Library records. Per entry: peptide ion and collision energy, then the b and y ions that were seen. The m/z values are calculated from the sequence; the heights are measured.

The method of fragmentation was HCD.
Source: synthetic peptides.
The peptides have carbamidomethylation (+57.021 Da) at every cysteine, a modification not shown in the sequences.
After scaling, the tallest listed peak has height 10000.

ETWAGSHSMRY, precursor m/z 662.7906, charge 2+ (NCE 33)
MZ: 182.08, ab: 2300, label: y1;
MZ: 231.10, ab: 800, label: b2;
MZ: 338.18, ab: 400, label: y2;
MZ: 347.16, ab: 800, label: y5(2+);
MZ: 390.68, ab: 300, label: y6(2+);
MZ: 417.18, ab: 600, label: b3;
MZ: 419.19, ab: 1200, label: y7(2+);
MZ: 454.71, ab: 2200, label: y8(2+);
MZ: 469.22, ab: 500, label: y3;
MZ: 547.75, ab: 3201, label: y9(2+);
MZ: 556.25, ab: 2600, label: y4;
MZ: 572.25, ab: 800, label: b10(2+);
MZ: 598.27, ab: 1000, label: y10(2+);
MZ: 693.31, ab: 2600, label: y5;
MZ: 780.35, ab: 2000, label: y6;
MZ: 837.37, ab: 10000, label: y7;
MZ: 908.40, ab: 7900, label: y8;
MZ: 1094.48, ab: 2100, label: y9;
MZ: 1143.50, ab: 200, label: b10

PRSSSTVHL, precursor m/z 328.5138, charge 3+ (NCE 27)
MZ: 127.58, ab: 400, label: b2(2+);
MZ: 132.10, ab: 1400, label: y1;
MZ: 171.10, ab: 1000, label: b3(2+);
MZ: 214.62, ab: 1200, label: b4(2+);
MZ: 254.16, ab: 3799, label: b2;
MZ: 258.13, ab: 200, label: b5(2+);
MZ: 269.16, ab: 10000, label: y2;
MZ: 308.66, ab: 100, label: b6(2+);
MZ: 341.19, ab: 1300, label: b3;
MZ: 368.23, ab: 2400, label: y3;
MZ: 426.72, ab: 100, label: b8(2+);
MZ: 428.23, ab: 3501, label: b4;
MZ: 443.74, ab: 900, label: y8(2+);
MZ: 469.28, ab: 1899, label: y4;
MZ: 515.26, ab: 2000, label: b5;
MZ: 556.31, ab: 1200, label: y5;
MZ: 616.30, ab: 3201, label: b6;
MZ: 643.34, ab: 300, label: y6;
MZ: 715.37, ab: 1899, label: b7;
MZ: 730.37, ab: 100, label: y7

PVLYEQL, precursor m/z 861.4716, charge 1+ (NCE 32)
MZ: 132.10, ab: 200, label: y1;
MZ: 197.13, ab: 10000, label: b2;
MZ: 260.16, ab: 2000, label: y2;
MZ: 310.21, ab: 10000, label: b3;
MZ: 389.20, ab: 500, label: y3;
MZ: 473.28, ab: 2800, label: b4;
MZ: 552.27, ab: 500, label: y4;
MZ: 602.32, ab: 2600, label: b5;
MZ: 665.35, ab: 300, label: y5;
MZ: 730.38, ab: 900, label: b6